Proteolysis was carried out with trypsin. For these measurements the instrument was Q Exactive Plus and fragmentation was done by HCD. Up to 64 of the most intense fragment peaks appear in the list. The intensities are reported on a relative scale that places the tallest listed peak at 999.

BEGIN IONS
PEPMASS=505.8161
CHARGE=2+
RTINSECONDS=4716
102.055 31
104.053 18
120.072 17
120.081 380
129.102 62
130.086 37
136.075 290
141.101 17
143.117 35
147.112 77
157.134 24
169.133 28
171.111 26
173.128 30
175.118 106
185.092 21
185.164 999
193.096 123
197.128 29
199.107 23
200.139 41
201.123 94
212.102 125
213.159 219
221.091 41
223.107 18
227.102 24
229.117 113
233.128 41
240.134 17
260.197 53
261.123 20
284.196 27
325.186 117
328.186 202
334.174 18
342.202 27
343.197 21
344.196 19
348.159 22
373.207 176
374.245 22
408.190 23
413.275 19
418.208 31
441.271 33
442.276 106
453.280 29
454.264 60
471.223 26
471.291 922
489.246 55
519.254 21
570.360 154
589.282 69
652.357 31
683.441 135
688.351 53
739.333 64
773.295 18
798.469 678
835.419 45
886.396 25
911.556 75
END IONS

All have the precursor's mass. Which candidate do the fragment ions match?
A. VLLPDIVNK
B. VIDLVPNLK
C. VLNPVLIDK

Choice B (VIDLVPNLK). Number of matched b and y ions: 5 for A, 10 for B and 4 for C.

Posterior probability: 0.99
Marked peaks:
y1-H2O	129.102
y1-NH3	130.086
y1	147.112
internal VP-CO	169.133
a2	185.164
internal VP	197.128
internal ID-CO	201.123
internal PN	212.102
b2	213.159
internal ID	229.117
y2	260.197
internal PNL	325.186
b3	328.186
internal IDL	342.202
a4	413.275
b4	441.271
y4-H2O	453.280
y4-NH3	454.264
y4	471.291
y5	570.360
y6	683.441
y7	798.469
y8	911.556